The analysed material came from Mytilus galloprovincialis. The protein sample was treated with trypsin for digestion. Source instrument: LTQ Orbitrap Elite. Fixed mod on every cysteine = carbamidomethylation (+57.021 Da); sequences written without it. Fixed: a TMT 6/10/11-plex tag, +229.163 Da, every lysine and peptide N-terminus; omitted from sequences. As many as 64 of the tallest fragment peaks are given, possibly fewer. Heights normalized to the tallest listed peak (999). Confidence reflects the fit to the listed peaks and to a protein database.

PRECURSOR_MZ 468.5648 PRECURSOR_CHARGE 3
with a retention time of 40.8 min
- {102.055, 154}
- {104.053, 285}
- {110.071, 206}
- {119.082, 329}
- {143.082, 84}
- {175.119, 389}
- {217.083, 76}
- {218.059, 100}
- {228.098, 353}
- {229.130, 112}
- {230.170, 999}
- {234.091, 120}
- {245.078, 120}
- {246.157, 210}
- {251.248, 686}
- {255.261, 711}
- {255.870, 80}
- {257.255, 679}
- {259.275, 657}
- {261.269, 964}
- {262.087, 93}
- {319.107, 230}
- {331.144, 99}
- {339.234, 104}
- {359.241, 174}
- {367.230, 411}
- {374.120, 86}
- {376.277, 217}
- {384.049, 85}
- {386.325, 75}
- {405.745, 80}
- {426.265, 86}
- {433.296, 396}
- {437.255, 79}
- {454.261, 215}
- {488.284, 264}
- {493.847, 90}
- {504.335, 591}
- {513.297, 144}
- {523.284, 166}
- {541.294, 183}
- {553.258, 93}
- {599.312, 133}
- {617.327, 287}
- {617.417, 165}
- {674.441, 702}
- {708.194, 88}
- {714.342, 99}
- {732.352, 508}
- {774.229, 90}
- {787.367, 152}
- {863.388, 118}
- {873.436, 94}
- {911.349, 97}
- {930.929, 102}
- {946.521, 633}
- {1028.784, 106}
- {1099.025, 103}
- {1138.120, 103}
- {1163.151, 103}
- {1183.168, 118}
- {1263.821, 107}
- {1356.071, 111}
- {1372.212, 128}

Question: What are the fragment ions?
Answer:
102.055 E immonium
104.053 M immonium
110.071 H immonium
175.119 y(1)
229.130 y(2)-NH3
230.170 intact tag
246.157 y(2)
339.234 a(1)
359.241 y(3)
367.230 b(1)
374.120 int DEE
426.265 a(2)
454.261 b(2)
488.284 y(4)
513.297 a(3)
523.284 b(3)-H2O
541.294 b(3)
599.312 y(5)-H2O
617.327 y(5)
714.342 y(6)-H2O
732.352 y(6)
787.367 b(5)
863.388 y(7)

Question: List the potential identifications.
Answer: HSSMDEEIAR (confidence 0.99)

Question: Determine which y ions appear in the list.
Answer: y1, y2, y3, y4, y5, y6 and y7.

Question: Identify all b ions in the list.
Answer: b1, b2, b3 and b5.

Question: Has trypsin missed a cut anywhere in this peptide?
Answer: Zero.

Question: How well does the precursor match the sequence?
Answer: m/z (calc) = 468.5644; error = +0.9 ppm.